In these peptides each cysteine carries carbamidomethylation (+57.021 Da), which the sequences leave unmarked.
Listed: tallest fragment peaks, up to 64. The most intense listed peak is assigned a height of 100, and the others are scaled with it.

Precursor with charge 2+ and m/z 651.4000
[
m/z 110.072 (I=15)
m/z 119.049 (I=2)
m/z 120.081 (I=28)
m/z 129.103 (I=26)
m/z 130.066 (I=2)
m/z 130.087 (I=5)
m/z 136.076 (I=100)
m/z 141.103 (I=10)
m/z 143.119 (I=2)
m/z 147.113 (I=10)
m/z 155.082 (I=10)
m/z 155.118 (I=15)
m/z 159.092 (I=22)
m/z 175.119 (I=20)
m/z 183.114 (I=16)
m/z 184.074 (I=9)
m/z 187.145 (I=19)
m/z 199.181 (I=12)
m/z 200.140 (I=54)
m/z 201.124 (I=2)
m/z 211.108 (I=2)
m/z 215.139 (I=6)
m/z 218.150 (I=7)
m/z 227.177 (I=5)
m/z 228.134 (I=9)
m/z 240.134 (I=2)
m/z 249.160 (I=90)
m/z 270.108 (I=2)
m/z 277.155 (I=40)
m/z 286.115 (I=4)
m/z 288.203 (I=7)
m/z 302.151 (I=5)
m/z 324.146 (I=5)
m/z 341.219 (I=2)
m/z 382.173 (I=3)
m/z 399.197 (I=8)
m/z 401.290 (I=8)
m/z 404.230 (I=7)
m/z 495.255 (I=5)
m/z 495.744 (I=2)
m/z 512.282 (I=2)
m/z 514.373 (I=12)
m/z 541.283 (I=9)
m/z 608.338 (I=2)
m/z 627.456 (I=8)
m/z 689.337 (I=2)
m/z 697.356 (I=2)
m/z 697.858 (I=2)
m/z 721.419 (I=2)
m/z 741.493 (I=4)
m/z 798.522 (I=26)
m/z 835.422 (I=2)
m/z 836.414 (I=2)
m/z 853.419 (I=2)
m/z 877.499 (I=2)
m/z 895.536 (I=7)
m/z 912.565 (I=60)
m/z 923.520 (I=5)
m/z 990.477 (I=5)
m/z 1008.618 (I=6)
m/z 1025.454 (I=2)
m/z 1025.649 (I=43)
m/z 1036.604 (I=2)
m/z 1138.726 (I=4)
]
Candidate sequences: {"YLINGNLLILR": 0.99}
Chemical formula: C61H104N16O15; Calculated mass: 1300.7867 Da; Error: -1.0 ppm; Matched intensity: 65%; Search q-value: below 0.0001; Protein match: Tyrosine--tRNA ligase, mitochondrial (cyt-18, P12063); Protein positions: 530-540
Annotated peaks:
imm. Y 136.076
y1+ 175.119
LI-CO internal 199.181
IN-CO internal 200.140
LI internal 227.177
IN internal 228.134
a2+ 249.160
b2+ 277.155
NGN internal 286.115
y2+ 288.203
LIN internal 341.219
INGN internal 399.197
y3+ 401.290
y4+ 514.373
y5+ 627.456
y6+ 741.493
y7+ 798.522
y8-NH3+ 895.536
y8+ 912.565
y9-NH3+ 1008.618
y9+ 1025.649
y10+ 1138.726

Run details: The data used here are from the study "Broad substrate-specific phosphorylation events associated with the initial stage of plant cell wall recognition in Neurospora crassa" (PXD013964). Source species: Neurospora crassa. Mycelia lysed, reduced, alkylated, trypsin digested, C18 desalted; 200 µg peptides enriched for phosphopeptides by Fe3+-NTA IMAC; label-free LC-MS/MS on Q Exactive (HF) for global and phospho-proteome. Experimental condition: strain: FGSC 2489; genotype: wild type; medium: Vogel's salts, pre-grown on 2% sucrose; treatment: D-xylose; dose: 2 mM; time: 2 minute. The protein sample was treated with trypsin for digestion.